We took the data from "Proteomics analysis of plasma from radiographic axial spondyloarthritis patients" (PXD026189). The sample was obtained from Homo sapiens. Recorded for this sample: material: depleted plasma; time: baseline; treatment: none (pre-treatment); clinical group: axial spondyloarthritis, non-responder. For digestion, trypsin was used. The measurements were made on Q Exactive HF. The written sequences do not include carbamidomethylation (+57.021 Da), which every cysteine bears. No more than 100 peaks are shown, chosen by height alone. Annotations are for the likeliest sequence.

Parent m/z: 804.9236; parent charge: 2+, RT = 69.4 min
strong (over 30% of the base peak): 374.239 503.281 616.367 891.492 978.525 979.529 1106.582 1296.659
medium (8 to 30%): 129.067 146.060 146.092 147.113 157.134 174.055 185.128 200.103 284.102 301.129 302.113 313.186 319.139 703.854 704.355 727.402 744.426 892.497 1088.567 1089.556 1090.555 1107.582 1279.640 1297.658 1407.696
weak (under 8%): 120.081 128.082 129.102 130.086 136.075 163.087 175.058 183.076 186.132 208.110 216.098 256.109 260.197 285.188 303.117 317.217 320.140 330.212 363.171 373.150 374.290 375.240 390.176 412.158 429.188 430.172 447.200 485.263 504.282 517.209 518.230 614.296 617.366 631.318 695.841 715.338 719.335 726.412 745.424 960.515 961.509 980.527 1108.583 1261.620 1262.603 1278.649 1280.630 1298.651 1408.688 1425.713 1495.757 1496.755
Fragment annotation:
mz,ion
120.08,imm F
129.10,y1-18
130.09,y1-17
147.11,y1
157.13,a2
185.13,b2
186.13,b2 iso1
200.10,internal AQ
216.10,internal QS
260.20,y2
285.19,a3
313.19,b3
317.22,y3
319.14,internal QW(kyn)
320.14,internal QW(kyn) iso1
374.24,y4
375.24,y4 iso1
390.18,internal AQW(kyn)
447.20,internal QW(kyn)Q
503.28,y5
504.28,y5 iso1
614.30,b5-17
616.37,y6
617.37,y6 iso1
631.32,b5
703.85,y12-18^2
704.36,y12-17^2
726.41,y7-18
727.40,y7-17
744.43,y7
745.42,y7 iso1
891.49,y8
892.50,y8 iso1
960.52,y9-18
978.53,y9
979.53,y9 iso1
980.53,y9 iso2
1278.65,y11-18
1279.64,y11-17
1296.66,y11
1297.66,y11 iso1
1298.65,y11 iso2
1407.70,y12-17
1408.69,y12-17 iso1
1495.76,y13
1496.76,y13 iso1
Top hit: IAQW(kyn)QSFQLEGGLK
Probability: 0.90
Theoretical neutral mass: 1607.8308 Da
Precursor error: +1.2 ppm
Matched intensity: 68%
Source protein: Alpha-2-macroglobulin (A2M, P01023)
Position in protein: 175-188
Organism: Homo sapiens
Observed mass: 1607.833 Da
Order not fixed by the main ion series: W4-Q5